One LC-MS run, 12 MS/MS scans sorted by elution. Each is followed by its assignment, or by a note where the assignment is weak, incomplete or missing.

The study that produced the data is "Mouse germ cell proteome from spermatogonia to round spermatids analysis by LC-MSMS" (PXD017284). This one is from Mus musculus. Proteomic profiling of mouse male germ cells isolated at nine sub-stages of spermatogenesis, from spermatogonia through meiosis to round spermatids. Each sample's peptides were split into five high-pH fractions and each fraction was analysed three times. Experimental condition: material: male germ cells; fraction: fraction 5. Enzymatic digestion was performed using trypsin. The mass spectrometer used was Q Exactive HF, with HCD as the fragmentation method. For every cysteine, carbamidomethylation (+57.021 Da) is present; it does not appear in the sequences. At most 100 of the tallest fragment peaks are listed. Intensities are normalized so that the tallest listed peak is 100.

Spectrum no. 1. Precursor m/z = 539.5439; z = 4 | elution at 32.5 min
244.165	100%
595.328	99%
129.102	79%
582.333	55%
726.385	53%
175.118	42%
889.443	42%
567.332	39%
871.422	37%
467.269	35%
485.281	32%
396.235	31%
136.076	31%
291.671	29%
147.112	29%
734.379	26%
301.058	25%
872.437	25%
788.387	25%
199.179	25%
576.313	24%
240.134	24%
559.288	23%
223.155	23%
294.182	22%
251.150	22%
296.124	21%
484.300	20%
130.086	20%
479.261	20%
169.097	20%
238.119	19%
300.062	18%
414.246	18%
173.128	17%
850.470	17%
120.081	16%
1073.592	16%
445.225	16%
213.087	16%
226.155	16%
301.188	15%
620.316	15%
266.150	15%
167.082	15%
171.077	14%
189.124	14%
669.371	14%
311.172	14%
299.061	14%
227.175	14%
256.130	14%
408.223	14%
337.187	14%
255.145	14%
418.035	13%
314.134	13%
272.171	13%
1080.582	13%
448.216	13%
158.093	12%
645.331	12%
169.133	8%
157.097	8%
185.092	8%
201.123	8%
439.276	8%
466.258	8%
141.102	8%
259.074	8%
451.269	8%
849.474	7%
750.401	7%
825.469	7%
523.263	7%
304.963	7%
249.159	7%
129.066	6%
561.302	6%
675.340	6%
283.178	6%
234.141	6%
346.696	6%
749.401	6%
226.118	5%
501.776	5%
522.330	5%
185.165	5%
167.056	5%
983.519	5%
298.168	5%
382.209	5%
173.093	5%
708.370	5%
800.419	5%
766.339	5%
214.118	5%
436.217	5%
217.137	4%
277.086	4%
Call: RAPAAQPPAAAAPSAVGSPAAAPR picked at isotope +2 (confident, 99%)
Marked peaks: y1-NH3 158.093, y1 175.118, internal AAA 214.118, b5(2+) 234.141, internal APS-H2O 238.119, internal APA 240.134, y2-NH3 255.145, internal APS 256.130, internal PPA 266.150, y2 272.171, y6(2+) 291.671, b6(2+) 298.168, internal APAA 311.172, internal PPAA 337.187, b7(2+) 346.696, internal PAAAA 382.209, b4 396.235, internal PPAAA 408.223, y4 414.246, a5 439.276, b10(2+) 466.258, b5 467.269, internal PPAAAA 479.261, y5 485.281, b11(2+) 501.776, a6 567.332, y13(2+) 576.313, y6 582.333, b6 595.328, y7 669.371, y8-H2O 708.370, y8 726.385, b17-NH3(2+) 734.379, y9 825.469, y11 983.519, b12 1073.592, y12 1080.582

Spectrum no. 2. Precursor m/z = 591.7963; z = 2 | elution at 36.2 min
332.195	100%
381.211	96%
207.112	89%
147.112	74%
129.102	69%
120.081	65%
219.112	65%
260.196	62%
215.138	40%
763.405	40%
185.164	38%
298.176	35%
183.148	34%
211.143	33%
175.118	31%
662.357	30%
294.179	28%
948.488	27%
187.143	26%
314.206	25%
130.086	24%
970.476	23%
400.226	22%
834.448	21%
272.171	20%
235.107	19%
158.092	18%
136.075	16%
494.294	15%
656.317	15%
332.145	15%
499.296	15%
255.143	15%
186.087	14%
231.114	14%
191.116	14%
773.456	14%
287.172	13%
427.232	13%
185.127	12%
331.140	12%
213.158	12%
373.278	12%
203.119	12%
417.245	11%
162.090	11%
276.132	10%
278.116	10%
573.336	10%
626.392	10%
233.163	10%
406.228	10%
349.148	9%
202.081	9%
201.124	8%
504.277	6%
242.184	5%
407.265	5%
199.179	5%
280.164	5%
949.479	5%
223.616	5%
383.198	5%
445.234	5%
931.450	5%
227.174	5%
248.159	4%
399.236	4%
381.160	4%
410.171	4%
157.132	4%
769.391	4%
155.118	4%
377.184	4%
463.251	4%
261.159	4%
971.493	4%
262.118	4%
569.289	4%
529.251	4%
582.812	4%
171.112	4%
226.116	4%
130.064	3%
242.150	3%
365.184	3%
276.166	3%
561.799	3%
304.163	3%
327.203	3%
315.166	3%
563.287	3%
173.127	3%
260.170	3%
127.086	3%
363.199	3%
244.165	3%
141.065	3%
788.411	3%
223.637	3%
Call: SFNATYVQPR (confident, 99%)
Marked peaks: imm. F 120.081, imm. Y 136.075, y1-NH3 158.092, y1 175.118, a2 207.112, b2 235.107, y2-NH3 255.143, y2 272.171, b3-H2O 331.140, b3 349.148, y3-NH3 383.198, y3 400.226, y4 499.296, y5 662.357, y6 763.405, y7 834.448, y8-NH3 931.450, y8 948.488

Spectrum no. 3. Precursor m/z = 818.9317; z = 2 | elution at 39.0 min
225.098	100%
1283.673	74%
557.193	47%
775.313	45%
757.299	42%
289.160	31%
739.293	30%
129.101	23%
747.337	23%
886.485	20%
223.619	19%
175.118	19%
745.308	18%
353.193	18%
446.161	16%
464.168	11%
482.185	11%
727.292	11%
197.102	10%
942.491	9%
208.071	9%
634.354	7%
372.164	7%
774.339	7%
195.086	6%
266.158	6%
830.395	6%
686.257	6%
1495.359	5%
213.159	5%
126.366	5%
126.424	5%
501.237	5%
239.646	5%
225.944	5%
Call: SHKPLMLSQLPDNR picked at isotope +1 (fairly confident, 90%)
Marked peaks: y1 175.118, a2 197.102, b2 225.098, internal HK 266.158, y2 289.160, b3 353.193, y4 501.237, y8 942.491, y11 1283.673

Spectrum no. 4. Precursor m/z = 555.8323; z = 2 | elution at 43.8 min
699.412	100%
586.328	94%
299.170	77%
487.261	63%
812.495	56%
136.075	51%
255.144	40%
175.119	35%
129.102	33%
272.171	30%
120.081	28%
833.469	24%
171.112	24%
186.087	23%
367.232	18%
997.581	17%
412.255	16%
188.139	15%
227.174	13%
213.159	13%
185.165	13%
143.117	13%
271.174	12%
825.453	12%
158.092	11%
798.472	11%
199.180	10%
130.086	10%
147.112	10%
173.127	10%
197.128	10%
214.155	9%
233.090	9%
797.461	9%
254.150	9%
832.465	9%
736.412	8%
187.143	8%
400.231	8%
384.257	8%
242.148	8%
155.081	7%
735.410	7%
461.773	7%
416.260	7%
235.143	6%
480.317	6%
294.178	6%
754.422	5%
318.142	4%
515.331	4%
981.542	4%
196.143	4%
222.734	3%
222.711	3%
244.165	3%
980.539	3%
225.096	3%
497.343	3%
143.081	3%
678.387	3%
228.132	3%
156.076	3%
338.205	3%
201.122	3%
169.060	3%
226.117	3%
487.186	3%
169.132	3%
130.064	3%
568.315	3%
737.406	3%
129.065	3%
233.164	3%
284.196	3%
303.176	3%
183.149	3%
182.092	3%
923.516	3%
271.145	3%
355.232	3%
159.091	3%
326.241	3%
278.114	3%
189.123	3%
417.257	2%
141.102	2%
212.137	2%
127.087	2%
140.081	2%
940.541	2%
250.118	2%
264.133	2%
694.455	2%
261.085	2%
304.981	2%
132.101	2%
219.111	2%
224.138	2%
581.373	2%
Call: LGQLLVSQPR (confident, 99%)
Marked peaks: a2 143.117, y1-NH3 158.092, b2 171.112, y1 175.119, internal LV-CO 185.165, internal GQ 186.087, internal LL-CO 199.180, internal LV 213.159, internal QL-CO 214.155, internal QP 226.117, internal LL 227.174, internal QL 242.148, y2-NH3 255.144, a3 271.174, y2 272.171, b3 299.170, internal LLV 326.241, internal QLL 355.232, a4 384.257, y3 400.231, b4 412.255, y8-H2O(2+) 461.773, y4 487.261, y5-H2O 568.315, y5 586.328, y6 699.412, y7 812.495, y9 997.581

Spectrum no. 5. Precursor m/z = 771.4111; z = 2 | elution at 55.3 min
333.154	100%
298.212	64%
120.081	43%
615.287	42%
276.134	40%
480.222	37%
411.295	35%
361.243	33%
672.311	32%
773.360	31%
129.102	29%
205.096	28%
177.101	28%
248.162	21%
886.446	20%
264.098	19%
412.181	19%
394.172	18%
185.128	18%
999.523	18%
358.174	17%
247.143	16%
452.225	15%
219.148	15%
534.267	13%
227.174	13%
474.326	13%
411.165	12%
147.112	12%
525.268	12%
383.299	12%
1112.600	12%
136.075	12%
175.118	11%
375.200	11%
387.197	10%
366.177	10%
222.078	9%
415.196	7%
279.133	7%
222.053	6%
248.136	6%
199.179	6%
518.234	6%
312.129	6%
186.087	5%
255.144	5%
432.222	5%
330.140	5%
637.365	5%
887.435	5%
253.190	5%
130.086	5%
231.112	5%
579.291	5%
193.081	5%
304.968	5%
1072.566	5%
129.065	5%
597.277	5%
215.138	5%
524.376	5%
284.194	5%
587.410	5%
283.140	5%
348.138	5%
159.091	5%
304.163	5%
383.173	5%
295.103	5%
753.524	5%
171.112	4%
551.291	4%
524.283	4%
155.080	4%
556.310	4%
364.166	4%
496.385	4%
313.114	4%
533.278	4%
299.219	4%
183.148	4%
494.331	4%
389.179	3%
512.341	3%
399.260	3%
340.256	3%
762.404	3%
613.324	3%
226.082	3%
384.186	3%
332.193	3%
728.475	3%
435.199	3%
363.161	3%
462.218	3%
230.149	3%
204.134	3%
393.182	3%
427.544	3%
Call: QGGSVLLITGPPGCGK picked at isotope +1 (confident, 99%)
Marked peaks: y1-H2O 129.102, y1-NH3 130.086, y1 147.112, b2 186.087, y2 204.134, b3-NH3 226.082, b4-H2O 312.129, b4-NH3 313.114, b4 330.140, internal LLI 340.256, y3 364.166, b5-NH3 412.181, y5 518.234, b6-H2O 524.283, b6-NH3 525.268, y6 615.287, b7-H2O 637.365, y7 672.311, prec-NH3(2+) 762.404, y8 773.360, y9 886.446, y10 999.523, y11 1112.600

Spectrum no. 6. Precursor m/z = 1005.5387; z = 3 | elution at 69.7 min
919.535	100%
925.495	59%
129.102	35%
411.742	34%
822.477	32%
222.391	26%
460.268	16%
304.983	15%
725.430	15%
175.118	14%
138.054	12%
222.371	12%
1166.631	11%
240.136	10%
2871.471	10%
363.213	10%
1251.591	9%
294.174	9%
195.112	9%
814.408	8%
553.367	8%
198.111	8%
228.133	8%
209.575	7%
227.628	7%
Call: LSGINEIPRPFSPPVTSNTSPPPTAPLAR picked at isotope +1 (tentative, 60%)
Marked peaks: y1 175.118, internal PP 195.112, internal IN 228.133, b3-H2O 240.136, y7(2+) 363.213, y8(2+) 411.742, y9(2+) 460.268, y7 725.430, y8 822.477, y9 919.535

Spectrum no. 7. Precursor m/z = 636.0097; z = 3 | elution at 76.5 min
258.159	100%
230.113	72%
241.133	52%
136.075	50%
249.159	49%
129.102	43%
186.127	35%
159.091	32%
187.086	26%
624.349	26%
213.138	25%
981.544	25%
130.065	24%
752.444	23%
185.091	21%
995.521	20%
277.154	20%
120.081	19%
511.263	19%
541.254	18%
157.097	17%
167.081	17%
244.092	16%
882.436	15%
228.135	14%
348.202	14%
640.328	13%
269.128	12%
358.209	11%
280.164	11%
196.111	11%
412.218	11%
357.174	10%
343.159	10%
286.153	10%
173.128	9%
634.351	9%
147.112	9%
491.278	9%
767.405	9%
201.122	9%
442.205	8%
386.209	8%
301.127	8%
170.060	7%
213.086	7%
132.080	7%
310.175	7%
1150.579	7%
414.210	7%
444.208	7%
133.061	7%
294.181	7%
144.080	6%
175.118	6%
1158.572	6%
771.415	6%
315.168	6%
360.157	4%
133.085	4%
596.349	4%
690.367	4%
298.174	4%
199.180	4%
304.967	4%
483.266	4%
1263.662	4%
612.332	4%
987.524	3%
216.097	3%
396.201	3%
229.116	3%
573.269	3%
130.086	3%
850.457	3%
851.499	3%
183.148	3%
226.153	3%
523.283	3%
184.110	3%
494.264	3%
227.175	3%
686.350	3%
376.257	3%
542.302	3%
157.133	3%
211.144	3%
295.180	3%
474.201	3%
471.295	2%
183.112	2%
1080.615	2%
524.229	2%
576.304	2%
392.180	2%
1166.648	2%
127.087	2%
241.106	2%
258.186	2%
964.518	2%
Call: WVPSLNEVPLHYLKPN (confident, 99%)
Marked peaks: y1 133.061, imm. Y 136.075, imm. W 159.091, y2-NH3 213.086, y2 230.113, a2 258.159, internal PSL-H2O 280.164, b2 286.153, internal PSL 298.174, internal SLN 315.168, internal NEV 343.159, internal PLH 348.202, internal LNE 357.174, y3 358.209, y6(2+) 386.209, internal PSLN 412.218, internal LHY 414.210, internal SLNE 444.208, y4 471.295, y8(2+) 491.278, internal PLHY 511.263, internal PLHYL 624.349, y5 634.351, internal PSLNEV 640.328, internal PLHYLK 752.444, y6 771.415, y8-NH3 964.518, y8 981.544, y9 1080.615

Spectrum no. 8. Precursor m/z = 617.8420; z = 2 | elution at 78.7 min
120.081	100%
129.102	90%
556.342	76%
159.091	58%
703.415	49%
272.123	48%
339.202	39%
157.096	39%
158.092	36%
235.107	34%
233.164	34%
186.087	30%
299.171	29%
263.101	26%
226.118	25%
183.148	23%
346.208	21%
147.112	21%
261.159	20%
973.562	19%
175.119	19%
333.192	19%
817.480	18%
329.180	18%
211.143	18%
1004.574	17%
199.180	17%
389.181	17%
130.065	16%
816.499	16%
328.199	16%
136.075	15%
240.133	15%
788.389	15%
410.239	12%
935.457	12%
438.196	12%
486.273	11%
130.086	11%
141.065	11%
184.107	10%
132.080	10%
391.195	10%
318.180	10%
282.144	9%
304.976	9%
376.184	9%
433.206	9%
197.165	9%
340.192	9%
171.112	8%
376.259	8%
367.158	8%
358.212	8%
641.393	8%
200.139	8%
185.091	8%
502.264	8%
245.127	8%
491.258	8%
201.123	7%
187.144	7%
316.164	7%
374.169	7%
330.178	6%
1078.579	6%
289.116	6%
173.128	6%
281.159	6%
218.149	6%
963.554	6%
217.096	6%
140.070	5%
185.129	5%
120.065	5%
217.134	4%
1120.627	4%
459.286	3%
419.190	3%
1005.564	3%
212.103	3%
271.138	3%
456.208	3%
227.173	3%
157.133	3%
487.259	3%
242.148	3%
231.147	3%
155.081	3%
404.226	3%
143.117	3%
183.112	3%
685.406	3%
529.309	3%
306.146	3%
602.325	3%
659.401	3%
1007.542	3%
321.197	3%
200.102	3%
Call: GVN(+0.98)FLFPIQAK (confident, 99%)
Marked peaks: imm. F 120.081, a2 129.102, y1-NH3 130.086, y1 147.112, b2 157.096, y2-H2O 200.139, y2-NH3 201.123, y2 218.149, b3 272.123, y3-H2O 328.199, y3-NH3 329.180, internal PIQ 339.202, y3 346.208, internal LFP 358.212, internal N(+0.98)FL 376.184, a4 391.195, internal PIQA 410.239, b4 419.190, y4 459.286, y5 556.342, y6 703.415, y7 816.499, y8 963.554, y9 1078.579

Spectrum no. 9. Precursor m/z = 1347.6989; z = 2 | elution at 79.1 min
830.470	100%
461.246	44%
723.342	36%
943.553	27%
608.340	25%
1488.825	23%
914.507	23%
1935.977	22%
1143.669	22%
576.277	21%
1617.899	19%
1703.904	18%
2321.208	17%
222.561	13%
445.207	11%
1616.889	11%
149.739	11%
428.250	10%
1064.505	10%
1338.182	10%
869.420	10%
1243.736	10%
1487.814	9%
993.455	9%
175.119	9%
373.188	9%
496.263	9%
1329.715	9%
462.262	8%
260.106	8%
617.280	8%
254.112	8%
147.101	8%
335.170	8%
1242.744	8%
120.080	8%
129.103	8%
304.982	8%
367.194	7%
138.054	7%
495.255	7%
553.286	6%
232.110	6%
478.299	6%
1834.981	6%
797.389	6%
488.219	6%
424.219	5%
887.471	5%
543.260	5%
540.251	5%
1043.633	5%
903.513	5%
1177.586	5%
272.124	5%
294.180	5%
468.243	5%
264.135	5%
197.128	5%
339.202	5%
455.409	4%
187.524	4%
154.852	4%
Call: QMLPSSITMSQ(+0.98)GGMVTVIPATVVTSR picked at isotope +2 (tentative, 50%) / QMLPSSITMSQGGMVTVIPATVVTSR picked at isotope +3 (tentative, 40%)
The extra dalton could be deamidation or an isotope peak.
Marked peaks (first sequence): y1 175.119, a2 232.110, internal PSS-H2O 254.112, b2 260.106, internal PSS 272.124, b3 373.188, y4 462.262, b5-NH3 540.251, y8 830.470, y9 943.553, y11 1143.669, y12 1242.744, prec-NH3(2+) 1338.182, y15 1487.814, y15 M+1 1488.825, y16 1616.889, y16 M+1 1617.899, y17 1703.904, y19 1935.977

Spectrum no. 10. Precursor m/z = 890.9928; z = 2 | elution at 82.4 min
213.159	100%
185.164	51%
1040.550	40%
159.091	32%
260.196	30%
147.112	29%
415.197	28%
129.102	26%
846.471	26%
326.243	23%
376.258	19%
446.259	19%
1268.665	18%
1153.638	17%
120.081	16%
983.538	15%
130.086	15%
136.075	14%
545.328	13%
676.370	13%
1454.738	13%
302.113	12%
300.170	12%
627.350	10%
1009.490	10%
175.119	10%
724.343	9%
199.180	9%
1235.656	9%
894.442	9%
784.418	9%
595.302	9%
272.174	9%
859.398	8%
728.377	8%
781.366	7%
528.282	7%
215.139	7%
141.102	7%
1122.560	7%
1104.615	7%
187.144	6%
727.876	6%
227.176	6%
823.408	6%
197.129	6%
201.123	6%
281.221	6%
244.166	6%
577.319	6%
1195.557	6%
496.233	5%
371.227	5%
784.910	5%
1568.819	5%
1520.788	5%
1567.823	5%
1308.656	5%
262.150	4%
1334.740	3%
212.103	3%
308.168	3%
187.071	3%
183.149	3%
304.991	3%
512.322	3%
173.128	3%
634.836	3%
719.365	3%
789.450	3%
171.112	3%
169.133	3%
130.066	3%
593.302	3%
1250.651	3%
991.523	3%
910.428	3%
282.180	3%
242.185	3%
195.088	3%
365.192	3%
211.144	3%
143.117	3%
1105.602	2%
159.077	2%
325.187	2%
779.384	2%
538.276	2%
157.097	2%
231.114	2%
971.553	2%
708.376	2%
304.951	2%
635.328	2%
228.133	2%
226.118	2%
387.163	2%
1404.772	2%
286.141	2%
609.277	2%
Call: VLLWDIGHGLMVGELK picked at isotope +1 (confident, 99%)
Marked peaks: y1-H2O 129.102, y1-NH3 130.086, internal IG-CO 143.117, y1 147.112, internal VG 157.097, internal GE-CO 159.077, imm. W 159.091, internal IG 171.112, a2 185.164, internal GE 187.071, internal GH 195.088, internal LL-CO 199.180, b2 213.159, internal LL 227.176, internal MV 231.114, y2-H2O 242.185, y2 260.196, internal LW-CO 272.174, internal DIG 286.141, internal LW 300.170, internal WD 302.113, internal IGH 308.168, b3 326.243, internal IGHG 365.192, y3-H2O 371.227, internal LWD 415.197, y4 446.259, b4 512.322, internal LLWD 528.282, y5 545.328, y11(2+) 577.319, b5 627.350, y12(2+) 634.836, y6 676.370, y13-NH3(2+) 719.365, y13(2+) 727.876, y13(2+) M+1 728.377, y14(2+) 784.418, y7 789.450, y8 846.471, y9 983.538, y10 1040.550, b10 1104.615, y11 1153.638, b11 1235.656, y12-H2O 1250.651, y12 1268.665, y13 1454.738, b14 1520.788, y14 1567.823, y14 M+1 1568.819

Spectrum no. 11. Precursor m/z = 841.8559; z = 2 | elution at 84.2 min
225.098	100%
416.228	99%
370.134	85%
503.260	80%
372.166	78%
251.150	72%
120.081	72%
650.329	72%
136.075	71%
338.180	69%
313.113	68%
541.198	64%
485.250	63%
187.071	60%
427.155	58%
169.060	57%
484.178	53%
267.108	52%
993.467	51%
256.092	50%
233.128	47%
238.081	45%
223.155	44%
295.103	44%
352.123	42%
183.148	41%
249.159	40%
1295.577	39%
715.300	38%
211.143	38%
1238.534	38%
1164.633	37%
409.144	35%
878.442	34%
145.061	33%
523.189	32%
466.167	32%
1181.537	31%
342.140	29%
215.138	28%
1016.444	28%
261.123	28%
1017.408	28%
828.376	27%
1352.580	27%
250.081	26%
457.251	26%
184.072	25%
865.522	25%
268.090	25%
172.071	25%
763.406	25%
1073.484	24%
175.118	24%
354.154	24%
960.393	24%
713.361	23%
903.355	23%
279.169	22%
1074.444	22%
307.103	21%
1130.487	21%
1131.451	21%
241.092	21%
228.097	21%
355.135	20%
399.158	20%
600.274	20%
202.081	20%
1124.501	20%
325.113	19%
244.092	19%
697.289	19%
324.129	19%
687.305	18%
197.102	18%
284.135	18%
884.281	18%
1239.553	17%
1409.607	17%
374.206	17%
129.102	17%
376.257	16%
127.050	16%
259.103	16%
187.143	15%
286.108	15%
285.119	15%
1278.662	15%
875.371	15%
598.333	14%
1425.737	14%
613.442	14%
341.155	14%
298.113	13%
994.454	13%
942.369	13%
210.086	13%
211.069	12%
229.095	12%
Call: EGSGGGGGMDDIFSHIF (confident, 99%)
Marked peaks: imm. F 120.081, b2-H2O 169.060, internal GGG 172.071, internal GSG-H2O 184.072, b2 187.071, internal GSG 202.081, internal GGGG 229.095, b3-H2O 256.092, internal GSGG 259.103, y2 279.169, b4-H2O 313.113, internal SHI 338.180, internal FSH-H2O 354.154, b5-H2O 370.134, internal FSH 372.166, y3 416.228, b6-H2O 427.155, b7-H2O 484.178, y4-H2O 485.250, y4 503.260, b8-H2O 541.198, y5 650.329, y6 763.406, y7 878.442, y8 993.467, y9 1124.501, y10 1181.537, y11 1238.534, y12 1295.577, y13 1352.580, y14 1409.607

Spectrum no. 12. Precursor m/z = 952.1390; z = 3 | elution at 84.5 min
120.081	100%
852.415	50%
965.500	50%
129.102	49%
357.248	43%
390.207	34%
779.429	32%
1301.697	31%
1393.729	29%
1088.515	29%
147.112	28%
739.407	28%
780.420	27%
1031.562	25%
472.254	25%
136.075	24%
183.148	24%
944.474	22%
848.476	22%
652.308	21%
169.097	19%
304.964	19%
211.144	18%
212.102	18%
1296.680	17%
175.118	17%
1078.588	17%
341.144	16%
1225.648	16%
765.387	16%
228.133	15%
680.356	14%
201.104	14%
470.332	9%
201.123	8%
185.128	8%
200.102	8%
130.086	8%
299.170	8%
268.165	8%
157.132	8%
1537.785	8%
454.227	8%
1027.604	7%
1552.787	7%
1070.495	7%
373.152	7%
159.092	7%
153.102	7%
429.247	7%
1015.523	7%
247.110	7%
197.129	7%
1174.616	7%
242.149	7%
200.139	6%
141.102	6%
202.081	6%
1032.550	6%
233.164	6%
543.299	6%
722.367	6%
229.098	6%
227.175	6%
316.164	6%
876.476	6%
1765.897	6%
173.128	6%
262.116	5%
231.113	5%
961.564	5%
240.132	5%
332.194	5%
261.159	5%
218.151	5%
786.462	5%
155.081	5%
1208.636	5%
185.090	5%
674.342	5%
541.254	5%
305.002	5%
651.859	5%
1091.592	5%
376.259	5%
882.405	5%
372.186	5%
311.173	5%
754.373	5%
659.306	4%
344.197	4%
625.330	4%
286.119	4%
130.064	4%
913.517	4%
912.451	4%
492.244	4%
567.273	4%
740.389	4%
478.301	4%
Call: KQDASEKDSVPMGSPAFLLSLFDGGTR picked at isotope +1 (confident, 99%)
Marked peaks: b2-H2O(2+) 120.081, y1 175.118, b2-NH3 240.132, internal PMG 286.119, y3-NH3 316.164, internal AFL 332.194, a3 344.197, b3 372.186, internal PMGS 373.152, y4 390.207, internal PAFL 429.247, y6 652.308, b6 659.306, y7 765.387, y8 852.415, y9 965.500, b10-H2O 1070.495, y10 1078.588, b10 1088.515, y11-NH3 1208.636, y11 1225.648, y12 1296.680, y13 1393.729, y15 1537.785, y17 1765.897